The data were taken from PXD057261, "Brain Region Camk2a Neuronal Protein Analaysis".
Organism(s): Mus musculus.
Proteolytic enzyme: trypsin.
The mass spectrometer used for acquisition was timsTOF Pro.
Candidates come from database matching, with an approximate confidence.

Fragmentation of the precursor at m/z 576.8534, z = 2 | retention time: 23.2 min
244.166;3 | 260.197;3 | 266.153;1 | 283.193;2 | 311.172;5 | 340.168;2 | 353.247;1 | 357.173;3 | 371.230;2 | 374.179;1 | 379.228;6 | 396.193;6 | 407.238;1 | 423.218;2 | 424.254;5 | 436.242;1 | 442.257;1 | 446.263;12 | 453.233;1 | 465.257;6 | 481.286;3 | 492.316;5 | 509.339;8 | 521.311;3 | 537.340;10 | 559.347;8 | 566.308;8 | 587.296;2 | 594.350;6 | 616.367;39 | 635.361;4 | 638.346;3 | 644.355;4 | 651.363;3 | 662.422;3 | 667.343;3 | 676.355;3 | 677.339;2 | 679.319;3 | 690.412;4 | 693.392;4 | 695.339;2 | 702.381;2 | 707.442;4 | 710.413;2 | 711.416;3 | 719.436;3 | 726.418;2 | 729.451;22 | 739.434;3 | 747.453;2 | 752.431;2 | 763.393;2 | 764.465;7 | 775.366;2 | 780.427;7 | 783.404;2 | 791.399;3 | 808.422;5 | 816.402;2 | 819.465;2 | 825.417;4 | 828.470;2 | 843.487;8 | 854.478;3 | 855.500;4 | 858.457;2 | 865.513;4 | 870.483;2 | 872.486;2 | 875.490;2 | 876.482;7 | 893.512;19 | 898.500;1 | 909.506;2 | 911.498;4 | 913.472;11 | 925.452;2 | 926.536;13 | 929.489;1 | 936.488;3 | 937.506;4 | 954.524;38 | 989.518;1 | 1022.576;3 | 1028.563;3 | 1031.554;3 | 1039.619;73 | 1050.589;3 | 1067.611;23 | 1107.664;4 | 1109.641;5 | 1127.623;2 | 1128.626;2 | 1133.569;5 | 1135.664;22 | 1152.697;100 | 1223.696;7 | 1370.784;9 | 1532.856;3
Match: LLT[Dehydrated]NLGLGEIK (confidence 90%)
Modified residues: dehydration on T3
Chemical formula: C53H93N13O15
Monoisotopic mass: 1151.6914 Da
Precursor error: +0.7 ppm
Backbone bonds with an ion: 9 of 10
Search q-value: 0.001
Species: Mus musculus
Labelled peaks: 260.197 (y2), 311.172 (internal LT[Dehydrated]N), 371.230 (y3-H2O), 424.254 (b4), 446.263 (y4), 537.340 (b5), 559.347 (y5), 594.350 (b6), 616.367 (y6), 690.412 (b7-NH3), 707.442 (b7), 729.451 (y7), 747.453 (b8-NH3), 764.465 (b8), 843.487 (y8), 865.513 (a9), 875.490 (b9-H2O), 876.482 (b9-NH3), 893.512 (b9), 909.506 (y9-NH3), 926.536 (y9), 1022.576 (y10-NH3), 1039.619 (y10), 1152.697 (parent)